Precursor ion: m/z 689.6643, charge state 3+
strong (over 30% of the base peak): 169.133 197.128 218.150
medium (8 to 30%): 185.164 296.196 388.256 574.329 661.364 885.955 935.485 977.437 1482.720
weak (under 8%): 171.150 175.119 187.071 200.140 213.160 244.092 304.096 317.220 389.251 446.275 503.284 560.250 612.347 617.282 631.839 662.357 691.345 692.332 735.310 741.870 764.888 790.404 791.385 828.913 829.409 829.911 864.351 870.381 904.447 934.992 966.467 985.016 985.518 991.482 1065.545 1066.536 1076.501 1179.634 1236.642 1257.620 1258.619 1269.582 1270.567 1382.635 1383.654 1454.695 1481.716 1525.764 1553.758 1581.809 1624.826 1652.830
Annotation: 175.119 (y1); 389.251 (y3); 446.275 (y4); 574.329 (y6); 661.364 (y7); 790.404 (y8); 904.447 (y9); 991.482 (y10); 187.071 (b2); 735.310 (b6); 864.351 (b7); 977.437 (b8); 1076.501 (b9)
Likeliest peptide: GETYHFELVSNESGAGITR (99%)
Modifications: none
Theoretical neutral mass: 2065.9705 Da
Precursor mass error: +0.3 ppm
Matched intensity: 15%
Cleavages seen: 12 of 18
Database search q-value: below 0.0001
Source protein: 6,7-dimethyl-8-ribityllumazine synthase (ribH, Q1LJV9)
Protein's organism: Cupriavidus metallidurans
Neutral mass: 2065.971 Da
Stretches of unproven order: G1-E2, T3-F6, G14-A15, I17-T18

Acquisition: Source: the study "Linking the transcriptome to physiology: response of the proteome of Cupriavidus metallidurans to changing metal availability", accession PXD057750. Species sampled: Cupriavidus metallidurans CH34. The sample was digested using trypsin. Fragmentation was carried out by HCD, with Orbitrap Exploris 480 as the instrument.